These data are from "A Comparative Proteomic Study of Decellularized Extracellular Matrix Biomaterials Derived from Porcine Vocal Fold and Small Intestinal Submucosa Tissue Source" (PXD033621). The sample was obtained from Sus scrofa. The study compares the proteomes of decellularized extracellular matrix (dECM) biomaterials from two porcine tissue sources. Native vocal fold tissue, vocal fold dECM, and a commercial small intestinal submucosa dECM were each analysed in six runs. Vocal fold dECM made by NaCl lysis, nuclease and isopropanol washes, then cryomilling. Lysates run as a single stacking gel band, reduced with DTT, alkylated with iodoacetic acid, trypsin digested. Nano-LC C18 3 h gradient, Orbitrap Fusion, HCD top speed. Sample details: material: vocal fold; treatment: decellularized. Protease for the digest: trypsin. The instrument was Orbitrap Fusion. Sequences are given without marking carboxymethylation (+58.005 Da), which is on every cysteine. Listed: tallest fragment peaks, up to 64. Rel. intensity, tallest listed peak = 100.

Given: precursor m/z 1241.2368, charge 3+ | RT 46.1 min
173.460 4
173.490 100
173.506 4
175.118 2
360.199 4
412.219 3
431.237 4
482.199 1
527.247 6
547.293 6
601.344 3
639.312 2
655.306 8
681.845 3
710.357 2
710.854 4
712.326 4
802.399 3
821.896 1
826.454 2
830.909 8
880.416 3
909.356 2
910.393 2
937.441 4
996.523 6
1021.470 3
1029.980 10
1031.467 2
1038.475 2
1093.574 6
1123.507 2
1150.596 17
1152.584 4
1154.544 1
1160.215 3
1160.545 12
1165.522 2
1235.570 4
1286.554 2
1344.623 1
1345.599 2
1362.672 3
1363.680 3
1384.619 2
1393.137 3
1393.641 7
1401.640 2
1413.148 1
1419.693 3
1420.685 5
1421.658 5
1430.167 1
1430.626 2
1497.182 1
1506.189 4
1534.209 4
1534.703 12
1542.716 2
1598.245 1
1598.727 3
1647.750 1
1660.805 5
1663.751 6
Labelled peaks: y1+ +R = 175.118, y3+ +GQ = 360.199, y4+ +A = 431.237, y6+ +GL = 601.344, y8+ +PQ = 826.454, y10+ +P(ox)G = 996.523, y11+ +P = 1093.574, y11++ = 547.293, y12+ +G = 1150.596, y14+ +PD = 1362.672, y14++ = 681.845, y15+ +G = 1419.693, y15++ = 710.357, y17++ +PS = 802.399, y18+ +G = 1660.805, y18++ = 830.909, y22++ = 1029.980, y29++ = 1393.137, y30++ +G = 1421.658, y33++ +GPA = 1534.209, y34++ +Q = 1598.245, y37+++ +P(ox)GL = 1160.215, b6+ = 527.247, b7+ +Q = 655.306, b8+ +G = 712.326, b10+ +PA = 880.416, b11+ +G = 937.441, b17+ = 1534.703, b18+ +E = 1663.751, b22++ = 1031.467, b28++ = 1286.554, y18-H2O++ = 821.896, y22-NH3++ = 1021.470, y29-NH3++ = 1384.619, y30-NH3++ = 1413.148, p-NH3+++ = 1235.570, int. P(ox)GLQ = 412.219, y15++ iso1 = 710.854, y37+++ iso1 = 1160.545, y14+ iso1 = 1363.680, y29++ iso1 = 1393.641
Interpretation: AGDP(ox)GLQGPAGP(ox)P(ox)GEKGEPGEDGPSGPDGPP(ox)GPQGLAGQR (0.50) / AGDP(ox)GLQGPAGPP(ox)GEKGEP(ox)GEDGPSGPDGPP(ox)GPQGLAGQR (0.20) / none of these (0.30)